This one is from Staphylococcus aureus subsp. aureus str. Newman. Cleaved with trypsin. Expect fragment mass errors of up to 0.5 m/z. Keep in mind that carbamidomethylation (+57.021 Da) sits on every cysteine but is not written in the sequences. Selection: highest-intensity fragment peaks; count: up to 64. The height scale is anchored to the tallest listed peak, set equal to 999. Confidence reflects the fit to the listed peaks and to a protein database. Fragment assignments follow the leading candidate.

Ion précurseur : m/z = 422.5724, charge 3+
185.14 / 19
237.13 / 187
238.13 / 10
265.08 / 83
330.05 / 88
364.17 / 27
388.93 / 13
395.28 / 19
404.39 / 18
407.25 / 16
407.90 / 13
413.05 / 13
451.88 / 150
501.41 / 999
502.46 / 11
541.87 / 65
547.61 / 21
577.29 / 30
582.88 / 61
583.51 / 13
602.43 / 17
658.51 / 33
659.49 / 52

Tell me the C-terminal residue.
Arginine (R)

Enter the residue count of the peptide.
It contains 11 residues.

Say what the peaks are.
y6: 658.51
y6++: 330.05
y8++: 451.88
y9++: 501.41
y10++: 582.88
b2: 265.08
b3: 364.17
a2: 237.13

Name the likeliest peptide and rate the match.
{"TYVIMGIANKR": 0.99}

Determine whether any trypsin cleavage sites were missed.
Yes, 1: after K10.

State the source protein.
Enoyl-[acyl-carrier-protein] reductase [NADPH] (NWMN_0881, A0A0H3K7V7), residues 8 to 18.

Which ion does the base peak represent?
Assignment for m/z 501.41: y9++, i.e. the last 9 residues (VIMGIANKR), charge 2+.